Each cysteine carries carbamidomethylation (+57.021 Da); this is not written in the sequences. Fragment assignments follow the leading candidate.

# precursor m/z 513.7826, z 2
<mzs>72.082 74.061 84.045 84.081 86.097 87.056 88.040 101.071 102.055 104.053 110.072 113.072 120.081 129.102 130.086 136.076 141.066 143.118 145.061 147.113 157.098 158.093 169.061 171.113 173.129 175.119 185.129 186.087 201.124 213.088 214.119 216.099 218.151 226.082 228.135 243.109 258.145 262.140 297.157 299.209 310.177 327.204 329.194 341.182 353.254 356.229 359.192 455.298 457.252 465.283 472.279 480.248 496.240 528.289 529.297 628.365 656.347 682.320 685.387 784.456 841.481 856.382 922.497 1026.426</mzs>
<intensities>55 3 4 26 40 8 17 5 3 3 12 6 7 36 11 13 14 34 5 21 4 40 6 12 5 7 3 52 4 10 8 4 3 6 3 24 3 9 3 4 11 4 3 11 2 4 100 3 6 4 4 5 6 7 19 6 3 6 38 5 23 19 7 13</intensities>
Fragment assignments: y1 +K 147.113; y2 +D 262.140; y3 +P 359.192; y4 +L 472.279; y5 +G 529.297; y6 +V 628.365; y7 +G 685.387; y8 +V 784.456; y9 +G 841.481; b2 +NA 186.087; b3 +G 243.109; y1-H2O 129.102; y1-NH3 130.086; y3-H2O 341.182; b2-NH3 169.061; b3-NH3 226.082; a1 87.056; a2 158.093; int GL-CO 143.118; int GV 157.098; int GL 171.113; int PD 213.088; int GVG 214.119; int AGV 228.135; int GVGL 327.204; imm(V) 72.082; imm(K-NH3) 84.081; imm(L/I) 86.097; imm(D) 88.040
Best candidate: NAGVGVGLPDK [99%]
Modifications: none | Calculated monoisotopic mass: 1025.5506 Da | Precursor error: +0.1 ppm | Bond coverage: 9 of 10 | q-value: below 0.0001 | From protein: Selenium-dependent molybdenum hydroxylase 1 (xdh, A0A0B7GUE1) | Protein positions: 585-595 | Neutral mass: 1025.551 Da | Residues whose order the peaks leave open: N1-A2
Likely also present: TVSNVGAVGVQAGAPGR [z=3] - y1 175.119; b2 201.124; y3 329.194; y5 457.252; y6 528.289; y7 656.347

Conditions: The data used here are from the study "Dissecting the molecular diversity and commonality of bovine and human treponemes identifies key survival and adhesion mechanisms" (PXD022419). The sample: organism: Treponema phagedenis; material: cell pellet. Protease for the digest: trypsin. The data come from Q Exactive.